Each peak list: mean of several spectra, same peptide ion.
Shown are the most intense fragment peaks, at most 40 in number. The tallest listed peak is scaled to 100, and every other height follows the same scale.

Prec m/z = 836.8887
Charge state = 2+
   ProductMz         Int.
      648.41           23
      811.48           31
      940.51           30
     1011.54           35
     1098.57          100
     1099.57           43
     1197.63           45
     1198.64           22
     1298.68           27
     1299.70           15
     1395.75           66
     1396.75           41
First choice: NYPTVSAEYSEAVDK
Match confidence: confident
Modifications: none
Chemical formula: C73H109N17O28
Matched intensity: 100%
Order not fixed by the main ion series: N1-Y2, S10-K15
Peak assignments:
648.41	y(6)
811.48	y(7)
940.51	y(8)
1011.54	y(9)
1098.57	y(10)
1197.63	y(11)
1298.68	y(12)
1395.75	y(13)
1099.57	y(10)+i
1198.64	y(11)+i
1299.70	y(12)+i
1396.75	y(13)+i

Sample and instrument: The material is from Zea mays. The fragments were produced by HCD. MS2 resolution: low (0.5 m/z tolerance).